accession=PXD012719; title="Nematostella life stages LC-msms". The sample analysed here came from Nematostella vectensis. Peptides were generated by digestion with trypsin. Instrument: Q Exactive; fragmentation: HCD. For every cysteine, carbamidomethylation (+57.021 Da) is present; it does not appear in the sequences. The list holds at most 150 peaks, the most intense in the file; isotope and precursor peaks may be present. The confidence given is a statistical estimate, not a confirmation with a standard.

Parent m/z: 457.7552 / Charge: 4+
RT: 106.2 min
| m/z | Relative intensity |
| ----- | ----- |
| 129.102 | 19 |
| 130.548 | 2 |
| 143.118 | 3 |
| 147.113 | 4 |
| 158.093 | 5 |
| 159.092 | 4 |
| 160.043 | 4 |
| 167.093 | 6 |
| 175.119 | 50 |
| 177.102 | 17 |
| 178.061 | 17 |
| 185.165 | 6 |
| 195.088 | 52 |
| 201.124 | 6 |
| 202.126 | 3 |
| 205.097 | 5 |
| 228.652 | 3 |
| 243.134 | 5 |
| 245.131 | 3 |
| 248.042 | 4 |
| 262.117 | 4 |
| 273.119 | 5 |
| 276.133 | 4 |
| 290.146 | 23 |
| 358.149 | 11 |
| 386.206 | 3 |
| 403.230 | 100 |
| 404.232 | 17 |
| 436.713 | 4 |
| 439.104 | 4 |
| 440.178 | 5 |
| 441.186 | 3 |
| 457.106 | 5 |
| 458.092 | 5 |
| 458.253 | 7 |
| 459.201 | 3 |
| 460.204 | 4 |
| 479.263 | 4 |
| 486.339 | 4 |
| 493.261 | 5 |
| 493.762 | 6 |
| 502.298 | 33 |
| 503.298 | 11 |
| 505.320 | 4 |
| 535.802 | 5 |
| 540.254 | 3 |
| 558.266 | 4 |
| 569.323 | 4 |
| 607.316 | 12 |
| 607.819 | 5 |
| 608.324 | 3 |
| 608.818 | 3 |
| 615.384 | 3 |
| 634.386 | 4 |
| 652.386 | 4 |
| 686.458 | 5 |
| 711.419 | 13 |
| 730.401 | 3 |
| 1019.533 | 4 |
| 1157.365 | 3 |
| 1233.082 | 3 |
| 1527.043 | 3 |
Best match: GHYTVGKEIIDLVLDR (confidence 0.50); alternatively GHYTVGKELIDLVLDR (confidence 0.50)
Observed mass: 1826.992 Da
What each peak is for the first candidate: 403.230: y3 | 195.088: b2 | 175.119: y1 | 502.298: y4 | 290.146: y2 | 404.232: y3 iso1 | 607.316: b11++ | 358.149: b3 | 503.298: y4 iso1 | 167.093: a2 | 493.762: b9++ iso1 | 201.124: TV internal | 273.119: y2-NH3 | 607.819: b11++ iso1 | 493.261: b9++ | 243.134: EI internal | 158.093: y1-NH3 | 436.713: b8++ | 558.266: b5 | 608.324: b11++ iso2 | 386.206: y3-NH3 | 615.384: y5 | 540.254: b5-H2O | 730.401: y6